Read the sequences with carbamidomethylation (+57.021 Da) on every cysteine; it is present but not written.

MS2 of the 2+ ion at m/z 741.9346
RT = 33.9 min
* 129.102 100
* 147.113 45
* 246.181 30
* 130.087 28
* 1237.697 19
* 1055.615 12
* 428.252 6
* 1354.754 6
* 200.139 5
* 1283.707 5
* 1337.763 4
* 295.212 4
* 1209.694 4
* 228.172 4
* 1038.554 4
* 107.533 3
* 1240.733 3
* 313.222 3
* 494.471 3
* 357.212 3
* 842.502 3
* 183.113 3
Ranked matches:
#1 KALDNVRPTLEVK [secure]
PTMs: none; Elemental formula: C65H115N19O20; Error: -1.3 ppm; Share of listed intensity explained: 95%; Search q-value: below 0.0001; Neutral mass: 1481.855 Da; Residues the ladder does not order: N5-V6, R7-E11
Peak annotations:
m/z 147.113: y1
m/z 246.181: y2
m/z 842.502: y7
m/z 1055.615: y9
m/z 1283.707: y11
m/z 1354.754: y12
m/z 200.139: b2
m/z 313.222: b3
m/z 428.252: b4
m/z 1237.697: b11
m/z 129.102: y1-H2O
m/z 130.087: y1-NH3
m/z 228.172: y2-H2O
m/z 357.212: y3-H2O
m/z 1337.763: y12-NH3
m/z 183.113: b2-NH3
m/z 295.212: b3-H2O
m/z 1209.694: a11

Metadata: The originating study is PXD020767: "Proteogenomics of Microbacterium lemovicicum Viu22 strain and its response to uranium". The sample comes from Microbacterium sp. LEw-1055. Conditions of this sample: strain: Viu22. Enzymatic digestion was performed using trypsin. The mass spectrometer was Q Exactive HF.